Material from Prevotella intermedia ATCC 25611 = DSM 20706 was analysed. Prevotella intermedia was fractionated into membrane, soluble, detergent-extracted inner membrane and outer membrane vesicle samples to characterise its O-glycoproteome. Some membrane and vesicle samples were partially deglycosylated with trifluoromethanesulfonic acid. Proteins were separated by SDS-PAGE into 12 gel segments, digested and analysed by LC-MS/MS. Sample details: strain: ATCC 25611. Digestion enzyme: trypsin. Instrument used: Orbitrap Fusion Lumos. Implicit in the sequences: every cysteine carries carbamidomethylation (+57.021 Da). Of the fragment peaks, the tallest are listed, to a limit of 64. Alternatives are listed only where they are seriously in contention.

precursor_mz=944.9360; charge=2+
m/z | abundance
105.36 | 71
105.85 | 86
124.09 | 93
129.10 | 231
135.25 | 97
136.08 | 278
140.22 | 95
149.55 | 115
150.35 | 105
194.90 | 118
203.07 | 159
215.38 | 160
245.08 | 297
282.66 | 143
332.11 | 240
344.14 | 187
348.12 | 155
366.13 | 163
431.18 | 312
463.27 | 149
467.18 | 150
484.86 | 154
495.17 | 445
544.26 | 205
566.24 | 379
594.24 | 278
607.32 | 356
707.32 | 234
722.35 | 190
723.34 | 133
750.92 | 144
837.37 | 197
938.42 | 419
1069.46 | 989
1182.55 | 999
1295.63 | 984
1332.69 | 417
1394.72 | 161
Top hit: YSDEVIIMTDDGSMGKK [secure, 99%]
Elemental formula: C79H129N19O30S2
Calculated monoisotopic mass: 1887.8594 Da
Mass error: -1.0 ppm
Share of listed intensity explained: 77%
Backbone bonds with an ion: 10 of 16
Observed mass: 1887.857 Da
Stretches of unproven order: Y1-D3, G12-S13, M14-K17
Ions assigned: 1182.55 [y11] | 1069.46 [y10] | 1295.63 [y12] | 495.17 [b4] | 938.42 [y9] | 566.24 [a5] | 607.32 [y6] | 431.18 [internal SDEV] | 245.08 [internal DE] | 594.24 [b5] | 136.08 [imm. Y] | 332.11 [internal SDE] | 707.32 [b6] | 129.10 [y1-18] | 837.37 [y8] | 722.35 [y7] | 344.14 [internal DEV] | 366.13 [b3] | 203.07 [internal SD] | 348.12 [b3-18] | 467.18 [a4] | 463.27 [y4]